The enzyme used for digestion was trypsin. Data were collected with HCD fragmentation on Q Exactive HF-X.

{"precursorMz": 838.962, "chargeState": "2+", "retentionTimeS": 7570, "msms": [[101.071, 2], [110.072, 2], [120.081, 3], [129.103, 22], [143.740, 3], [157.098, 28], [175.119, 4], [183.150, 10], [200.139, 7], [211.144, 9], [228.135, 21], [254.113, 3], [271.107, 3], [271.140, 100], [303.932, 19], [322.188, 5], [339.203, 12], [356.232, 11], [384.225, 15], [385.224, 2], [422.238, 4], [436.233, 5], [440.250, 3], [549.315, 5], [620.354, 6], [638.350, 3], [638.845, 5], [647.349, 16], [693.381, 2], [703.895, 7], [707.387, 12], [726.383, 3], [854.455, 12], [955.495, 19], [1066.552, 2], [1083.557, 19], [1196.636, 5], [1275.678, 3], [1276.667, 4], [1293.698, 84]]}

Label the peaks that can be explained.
{"175.12": "y1 +R", "322.19": "y2 +F", "436.23": "y3 +N", "549.32": "y4 +L", "620.35": "y5 +A", "707.39": "y6 +S", "854.46": "y7 +F", "955.50": "y8 +T", "1083.56": "y9 +Q", "1196.64": "y10 +I", "1293.70": "y11 +P", "647.35": "y11 2+", "703.90": "y12 2+ +L", "157.10": "b1 +[Carbamyl]-I", "271.14": "b2 +N", "384.23": "b3 +L", "1275.68": "y11-H2O", "1276.67": "y11-NH3", "638.35": "y11-H2O 2+", "638.85": "y11-NH3 2+", "254.11": "b2-NH3", "129.10": "a1", "356.23": "a3", "183.15": "LP-CO internal", "200.14": "NL-CO internal", "211.14": "LP internal", "228.14": "NL internal", "339.20": "PIQ internal", "440.25": "PIQT internal", "101.07": "immonium Q", "120.08": "immonium F"}

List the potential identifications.
[Carbamyl]-INLPIQTFSALNFR
Assignment confidence: 0.85

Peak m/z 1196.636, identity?
m/z 1196.636 is y10: the last 10 residues (IQTFSALNFR), charge 1+.

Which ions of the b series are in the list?
b1, b2 and b3.

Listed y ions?
y1, y2, y3, y4, y5, y6, y7, y8, y9, y10, y11 and y12.